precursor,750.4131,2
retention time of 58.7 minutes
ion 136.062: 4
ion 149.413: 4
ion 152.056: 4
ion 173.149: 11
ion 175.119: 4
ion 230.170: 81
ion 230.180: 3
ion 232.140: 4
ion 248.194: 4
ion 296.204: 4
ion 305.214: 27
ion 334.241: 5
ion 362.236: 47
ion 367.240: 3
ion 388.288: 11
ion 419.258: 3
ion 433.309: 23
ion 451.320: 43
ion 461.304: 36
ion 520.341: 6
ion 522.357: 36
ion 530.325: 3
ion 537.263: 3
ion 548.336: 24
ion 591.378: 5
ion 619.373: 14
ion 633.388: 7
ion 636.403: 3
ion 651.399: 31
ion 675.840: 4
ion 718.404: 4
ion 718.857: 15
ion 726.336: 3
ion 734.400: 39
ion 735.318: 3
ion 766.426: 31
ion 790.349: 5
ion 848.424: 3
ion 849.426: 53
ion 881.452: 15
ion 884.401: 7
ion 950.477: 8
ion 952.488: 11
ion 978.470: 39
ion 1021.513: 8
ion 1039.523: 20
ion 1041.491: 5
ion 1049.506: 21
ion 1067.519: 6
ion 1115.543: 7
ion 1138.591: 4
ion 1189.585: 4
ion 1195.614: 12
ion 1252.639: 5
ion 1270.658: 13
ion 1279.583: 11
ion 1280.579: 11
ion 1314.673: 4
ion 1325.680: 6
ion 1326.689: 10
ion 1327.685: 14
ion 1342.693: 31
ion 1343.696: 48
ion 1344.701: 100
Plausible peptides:
- [TMTpro]-GVSADDEAK[TMTpro] (prob. 99%)
Precursor mass error: -0.5 ppm | Explained intensity: 54% | Stretches of unproven order: none
Peak identities: 305.214 -> intact tag, 334.241 -> a1+, 362.236 -> b1+, 433.309 -> a2+, 451.320 -> y1+, 461.304 -> b2+, 520.341 -> a3+, 522.357 -> y2+, 530.325 -> b3-H2O+, 548.336 -> b3+, 591.378 -> a4+, 619.373 -> b4+, 633.388 -> y3-H2O+, 651.399 -> y3+, 734.400 -> b5+, 766.426 -> y4+, 849.426 -> b6+, 881.452 -> y5+, 950.477 -> a7+, 952.488 -> y6+, 978.470 -> b7+, 1021.513 -> y7-H2O+, 1039.523 -> y7+, 1049.506 -> b8+, 1138.591 -> y8+

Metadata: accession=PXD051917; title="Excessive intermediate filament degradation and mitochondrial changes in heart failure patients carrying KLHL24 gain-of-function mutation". Source species: Homo sapiens. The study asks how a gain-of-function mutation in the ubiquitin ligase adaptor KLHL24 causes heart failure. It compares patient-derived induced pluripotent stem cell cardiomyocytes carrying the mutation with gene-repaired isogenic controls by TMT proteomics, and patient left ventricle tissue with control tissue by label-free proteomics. Cleaved with trypsin. Instrument: Orbitrap Exploris 480, HCD.